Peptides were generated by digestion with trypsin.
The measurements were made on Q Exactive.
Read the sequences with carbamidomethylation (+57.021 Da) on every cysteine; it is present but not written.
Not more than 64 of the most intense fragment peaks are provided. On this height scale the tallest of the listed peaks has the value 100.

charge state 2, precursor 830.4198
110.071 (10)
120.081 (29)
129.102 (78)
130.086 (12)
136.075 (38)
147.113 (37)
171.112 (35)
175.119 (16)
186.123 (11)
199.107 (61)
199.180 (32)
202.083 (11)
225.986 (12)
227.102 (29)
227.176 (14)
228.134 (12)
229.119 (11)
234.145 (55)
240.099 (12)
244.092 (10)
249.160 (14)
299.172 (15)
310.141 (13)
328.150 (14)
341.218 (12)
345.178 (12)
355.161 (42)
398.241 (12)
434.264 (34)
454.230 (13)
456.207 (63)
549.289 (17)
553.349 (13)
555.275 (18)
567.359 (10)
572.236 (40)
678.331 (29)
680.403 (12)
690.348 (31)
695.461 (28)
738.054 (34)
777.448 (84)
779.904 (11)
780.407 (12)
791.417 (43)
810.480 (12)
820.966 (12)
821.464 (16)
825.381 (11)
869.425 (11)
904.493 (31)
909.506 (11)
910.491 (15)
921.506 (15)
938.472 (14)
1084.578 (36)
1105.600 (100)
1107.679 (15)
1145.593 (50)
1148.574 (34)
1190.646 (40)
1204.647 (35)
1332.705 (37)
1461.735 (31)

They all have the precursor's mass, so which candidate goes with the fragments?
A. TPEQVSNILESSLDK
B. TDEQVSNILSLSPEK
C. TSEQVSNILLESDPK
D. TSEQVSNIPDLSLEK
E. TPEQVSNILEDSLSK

(E)
Matching the b and y ions to the spectrum gives 14 for A, 2 for B, 2 for C, 2 for D and 16 for E.

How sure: high
Explained peaks: y1-H2O (129.102); b4 (456.207); b2 (199.107); y2 (234.145); y7 (791.417); internal-PEQ (355.161); y12 (1332.705); y1 (147.113); a2 (171.112); y11 (1204.647); y4 (434.264); y8 (904.493); y13 (1461.735); y6 (678.331); b5 (555.275); y5 (549.289); b3 (328.150); internal-PEQV (454.230); b3-H2O (310.141); internal-NIL (341.218); y1-NH3 (130.086); y14^2+ isotope (780.407); b8 (869.425); y14^2+ (779.904)